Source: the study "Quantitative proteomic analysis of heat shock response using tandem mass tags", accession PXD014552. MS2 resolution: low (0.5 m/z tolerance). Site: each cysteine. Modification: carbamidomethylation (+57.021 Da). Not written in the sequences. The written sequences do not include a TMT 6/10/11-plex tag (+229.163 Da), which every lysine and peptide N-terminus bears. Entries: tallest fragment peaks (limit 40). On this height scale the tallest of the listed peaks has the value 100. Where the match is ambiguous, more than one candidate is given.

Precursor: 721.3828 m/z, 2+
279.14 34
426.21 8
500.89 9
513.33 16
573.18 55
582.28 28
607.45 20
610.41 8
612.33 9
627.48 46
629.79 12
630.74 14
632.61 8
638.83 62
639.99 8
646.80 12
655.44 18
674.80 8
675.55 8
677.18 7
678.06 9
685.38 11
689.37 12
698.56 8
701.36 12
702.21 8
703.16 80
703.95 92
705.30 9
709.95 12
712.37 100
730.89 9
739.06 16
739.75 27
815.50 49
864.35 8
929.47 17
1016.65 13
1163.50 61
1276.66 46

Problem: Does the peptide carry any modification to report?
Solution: Yes, modified as follows: oxidation on M11.

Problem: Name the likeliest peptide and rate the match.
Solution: ATLNSVNSFLM(+15.99)
Match confidence: firm

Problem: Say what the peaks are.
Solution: 279.14 y2, 426.21 y3, 513.33 y4, 627.48 y5, 815.50 b6, 929.47 b7, 1016.65 b8, 1163.50 b9, 1276.66 b10, 610.41 y5-NH3, 612.33 b4-NH3, 698.56 b5-H2O, 712.37 p-H2O^2+

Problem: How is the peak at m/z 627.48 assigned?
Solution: Ion: y5. m/z: 627.48. Corresponds to the last 5 residues (NSFLM), charge 1+.

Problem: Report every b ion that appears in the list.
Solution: b6, b7, b8, b9 and b10.

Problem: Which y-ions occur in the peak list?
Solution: y2, y3, y4 and y5.

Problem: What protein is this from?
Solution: tRNA A64-2'-O-ribosylphosphate transferase (RIT1, P23796), residues 503 to 513.